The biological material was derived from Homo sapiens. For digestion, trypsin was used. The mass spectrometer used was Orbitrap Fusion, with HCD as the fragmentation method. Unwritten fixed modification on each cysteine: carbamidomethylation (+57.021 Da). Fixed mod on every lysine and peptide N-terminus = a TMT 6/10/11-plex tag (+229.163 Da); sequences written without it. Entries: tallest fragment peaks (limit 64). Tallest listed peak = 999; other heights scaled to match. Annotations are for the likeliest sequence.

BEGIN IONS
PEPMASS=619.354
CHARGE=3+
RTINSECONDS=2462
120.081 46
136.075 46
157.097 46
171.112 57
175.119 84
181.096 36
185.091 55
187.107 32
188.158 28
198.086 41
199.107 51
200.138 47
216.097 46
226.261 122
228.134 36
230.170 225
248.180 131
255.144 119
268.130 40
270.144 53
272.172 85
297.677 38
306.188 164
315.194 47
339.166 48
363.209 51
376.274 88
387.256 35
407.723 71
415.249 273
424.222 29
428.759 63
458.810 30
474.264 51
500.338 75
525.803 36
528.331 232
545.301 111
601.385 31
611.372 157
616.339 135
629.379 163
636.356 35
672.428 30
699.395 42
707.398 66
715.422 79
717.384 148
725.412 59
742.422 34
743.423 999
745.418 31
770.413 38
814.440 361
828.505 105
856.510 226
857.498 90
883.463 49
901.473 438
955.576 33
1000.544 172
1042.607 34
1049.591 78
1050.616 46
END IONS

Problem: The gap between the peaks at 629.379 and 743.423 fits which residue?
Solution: The spacing of 114.044 matches asparagine (N), whose residue mass is 114.043.

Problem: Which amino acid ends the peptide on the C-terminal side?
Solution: Arginine [R].

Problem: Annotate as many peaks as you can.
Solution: 175.12 [y1 +R], 272.17 [y2 +P], 474.26 [y4 +TT], 545.30 [y5 +A], 616.34 [y6 +A], 717.38 [y7 +T], 814.44 [y8 +P], 407.72 [y8^2], 901.47 [y9 +S], 1000.54 [y10 +V], 415.25 [b2 +GQ], 528.33 [b3 +L], 629.38 [b4 +T], 743.42 [b5 +N], 856.51 [b6 +I], 955.58 [b7 +V], 1042.61 [b8 +S], 255.14 [y2-NH3], 883.46 [y9-H2O], 611.37 [b4-H2O], 725.41 [b5-H2O], 387.26 [a2], 500.34 [a3], 601.39 [a4], 157.10 [internal SP-CO], 171.11 [internal PT-CO], 181.10 [internal PT-H2O], 185.09 [internal SP], 187.11 [internal VS], 198.09 [internal TN-H2O], 199.11 [internal PT], 200.14 [internal NI-CO], 216.10 [internal TN], 228.13 [internal NI], 270.14 [internal PTA], 230.17 [cleaved tag]

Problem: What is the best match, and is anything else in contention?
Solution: GQLTNIVSPTAATTPR, 99%